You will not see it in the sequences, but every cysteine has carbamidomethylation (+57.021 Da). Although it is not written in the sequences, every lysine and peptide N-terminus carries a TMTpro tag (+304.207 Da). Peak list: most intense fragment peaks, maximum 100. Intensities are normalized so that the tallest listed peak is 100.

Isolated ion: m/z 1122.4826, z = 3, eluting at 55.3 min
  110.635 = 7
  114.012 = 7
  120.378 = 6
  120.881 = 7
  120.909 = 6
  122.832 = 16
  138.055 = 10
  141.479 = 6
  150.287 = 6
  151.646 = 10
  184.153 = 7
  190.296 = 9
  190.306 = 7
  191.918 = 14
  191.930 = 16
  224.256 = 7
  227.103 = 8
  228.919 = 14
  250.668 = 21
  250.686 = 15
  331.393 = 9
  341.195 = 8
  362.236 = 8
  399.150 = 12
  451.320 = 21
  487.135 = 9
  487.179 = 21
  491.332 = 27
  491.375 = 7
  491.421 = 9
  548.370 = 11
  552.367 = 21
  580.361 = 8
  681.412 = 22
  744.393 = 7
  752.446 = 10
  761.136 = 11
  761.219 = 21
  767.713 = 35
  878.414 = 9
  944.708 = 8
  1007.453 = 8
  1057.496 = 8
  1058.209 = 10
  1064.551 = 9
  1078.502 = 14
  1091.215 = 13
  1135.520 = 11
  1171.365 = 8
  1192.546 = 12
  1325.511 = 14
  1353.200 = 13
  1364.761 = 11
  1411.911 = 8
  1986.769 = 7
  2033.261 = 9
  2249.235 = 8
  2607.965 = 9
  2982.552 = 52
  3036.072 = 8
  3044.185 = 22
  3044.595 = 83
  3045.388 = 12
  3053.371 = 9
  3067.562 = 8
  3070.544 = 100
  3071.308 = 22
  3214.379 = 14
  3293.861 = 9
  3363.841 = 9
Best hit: GSGAGEDEAGGPEGDPEEEEDS[+79.9663]QAETK (fairly confident, 90%)
Modified residues: phosphorylation on S22
Formula: C120[13C]14H208N31[15N]4O63P
Theoretical neutral mass: 3364.4237 Da
Mass error: +0.7 ppm
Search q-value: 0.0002
From protein: Transforming acidic coiled-coil-containing protein 1 (Tacc1, Q6Y685)
Position in protein: 24-50
Taxon: Mus musculus
Neutral mass: 3364.426 Da
Order not fixed by the main ion series: S2-D7, P12-Q23
Matched peaks: 451.320 (y1+); 552.367 (y2+); 681.412 (y3+); 752.446 (y4+); 362.236 (b1+); 878.414 (b7+); 1007.453 (b8+); 1078.502 (b9+); 1135.520 (b10+); 1192.546 (b11+); 1064.551 (y7-H3PO4+)

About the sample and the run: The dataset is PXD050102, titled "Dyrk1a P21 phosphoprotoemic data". Biological source: Mus musculus. The digest was prepared with trypsin. How were the spectra acquired? On Orbitrap Fusion, using HCD.